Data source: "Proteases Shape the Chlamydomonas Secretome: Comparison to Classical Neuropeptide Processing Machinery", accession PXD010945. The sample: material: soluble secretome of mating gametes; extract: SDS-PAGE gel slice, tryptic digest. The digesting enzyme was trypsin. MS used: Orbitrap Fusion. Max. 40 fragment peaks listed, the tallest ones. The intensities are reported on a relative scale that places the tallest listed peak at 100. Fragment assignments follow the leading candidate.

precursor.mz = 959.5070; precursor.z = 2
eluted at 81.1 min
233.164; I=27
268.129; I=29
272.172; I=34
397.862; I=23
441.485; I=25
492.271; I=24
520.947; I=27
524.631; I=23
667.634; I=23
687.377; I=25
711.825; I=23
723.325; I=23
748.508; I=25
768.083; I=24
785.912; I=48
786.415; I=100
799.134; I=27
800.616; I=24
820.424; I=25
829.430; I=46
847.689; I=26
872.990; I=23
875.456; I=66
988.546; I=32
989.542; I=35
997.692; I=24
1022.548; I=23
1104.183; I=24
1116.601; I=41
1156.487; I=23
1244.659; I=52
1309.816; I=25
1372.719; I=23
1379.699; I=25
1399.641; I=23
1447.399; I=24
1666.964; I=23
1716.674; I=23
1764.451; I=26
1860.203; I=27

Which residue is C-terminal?
The residue is arginine (R).

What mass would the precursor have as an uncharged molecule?
The neutral mass is 1916.999 Da, from (m/z − 1.00728) × 2.

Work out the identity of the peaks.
{"272.172": "y2 +PR", "687.377": "y7", "875.456": "y9 +ST", "988.546": "y10 +L", "1116.601": "y11 +Q", "1244.659": "y12 +Q", "1372.719": "y14 +GA", "785.912": "y16++ +PT", "829.430": "y17++ +S", "820.424": "y17-H2O++", "233.164": "a2", "989.542": "y10 M+1"}

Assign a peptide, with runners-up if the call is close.
- FLSPTGAQQLSTGSLSAPR, secure

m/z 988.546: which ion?
The peak at m/z 988.546 belongs to y10, i.e. the last 10 residues (LSTGSLSAPR), charge 1+.

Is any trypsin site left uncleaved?
None were missed.

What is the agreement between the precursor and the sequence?
m/z (calc) = 959.5051; error = +2.0 ppm.